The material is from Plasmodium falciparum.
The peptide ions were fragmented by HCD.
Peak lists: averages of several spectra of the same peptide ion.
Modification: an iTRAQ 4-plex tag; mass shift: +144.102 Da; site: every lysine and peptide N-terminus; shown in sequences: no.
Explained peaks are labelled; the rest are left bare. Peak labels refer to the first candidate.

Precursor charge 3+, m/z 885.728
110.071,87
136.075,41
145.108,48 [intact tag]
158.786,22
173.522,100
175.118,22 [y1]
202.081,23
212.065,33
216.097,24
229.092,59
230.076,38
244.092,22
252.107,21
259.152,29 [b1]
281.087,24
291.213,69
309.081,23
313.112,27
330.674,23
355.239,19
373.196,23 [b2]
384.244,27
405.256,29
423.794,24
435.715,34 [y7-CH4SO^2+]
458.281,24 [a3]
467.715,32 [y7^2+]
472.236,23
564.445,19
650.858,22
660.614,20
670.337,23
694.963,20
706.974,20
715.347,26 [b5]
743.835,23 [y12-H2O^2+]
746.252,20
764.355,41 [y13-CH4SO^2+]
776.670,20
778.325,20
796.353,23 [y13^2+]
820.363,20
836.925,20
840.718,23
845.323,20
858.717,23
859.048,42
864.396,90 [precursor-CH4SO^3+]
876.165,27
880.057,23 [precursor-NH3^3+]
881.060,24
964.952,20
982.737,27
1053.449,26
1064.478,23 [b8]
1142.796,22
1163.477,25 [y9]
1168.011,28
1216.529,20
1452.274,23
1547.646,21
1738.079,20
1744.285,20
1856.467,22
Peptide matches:
1) NNLNDSFDSLNNNDNNNM[+15.9949]NRR - 0.90
Calculated monoisotopic mass: 2654.1610 Da | Matched intensity: 26% | Backbone bonds with an ion: 7 of 20 | Residues whose order the peaks leave open: L3-D5, S6-D8, S9-N12, N13-D14, N15-R20